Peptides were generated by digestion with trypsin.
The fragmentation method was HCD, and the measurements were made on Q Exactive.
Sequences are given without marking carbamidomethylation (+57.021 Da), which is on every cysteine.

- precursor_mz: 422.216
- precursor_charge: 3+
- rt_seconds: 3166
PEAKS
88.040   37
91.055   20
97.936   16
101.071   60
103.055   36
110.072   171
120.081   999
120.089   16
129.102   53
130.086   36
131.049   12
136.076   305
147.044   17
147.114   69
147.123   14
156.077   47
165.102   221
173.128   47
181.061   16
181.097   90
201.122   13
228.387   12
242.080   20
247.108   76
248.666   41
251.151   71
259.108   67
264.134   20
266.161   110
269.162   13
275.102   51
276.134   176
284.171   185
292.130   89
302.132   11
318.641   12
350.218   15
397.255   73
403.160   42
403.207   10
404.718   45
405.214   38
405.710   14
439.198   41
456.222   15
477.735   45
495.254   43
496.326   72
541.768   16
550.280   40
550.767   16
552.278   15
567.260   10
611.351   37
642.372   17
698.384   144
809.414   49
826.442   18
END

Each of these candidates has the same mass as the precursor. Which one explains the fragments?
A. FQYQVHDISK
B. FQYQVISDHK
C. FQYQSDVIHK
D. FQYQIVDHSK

Option C. Tally of matched b and y ions: 7 for A, 8 for B, 12 for C and 7 for D.

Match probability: 0.99
Peaks accounted for:
| m/z | ion |
|---|---|
| 147.114 | y1 |
| 284.171 | y2 |
| 397.255 | y3 |
| 496.326 | y4 |
| 248.666 | y4^2 |
| 611.351 | y5 |
| 698.384 | y6 |
| 826.442 | y7 |
| 495.254 | y8^2 |
| 276.134 | b2 |
| 439.198 | b3 |
| 567.260 | b4 |
| 129.102 | y1-H2O |
| 130.086 | y1-NH3 |
| 266.161 | y2-H2O |
| 809.414 | y7-NH3 |
| 404.718 | y7-H2O^2 |
| 405.214 | y7-NH3^2 |
| 550.280 | y9-H2O^2 |
| 259.108 | b2-NH3 |
| 550.767 | b9-H2O^2 |
| 251.151 | internal-IH |
| 264.134 | internal-QY-CO |
| 292.130 | internal-QY |
| 302.132 | internal-SDV |
| 350.218 | internal-VIH |
| 88.040 | immonium D |
| 101.071 | immonium Q |
| 110.072 | immonium H |
| 120.081 | immonium F |
| 136.076 | immonium Y |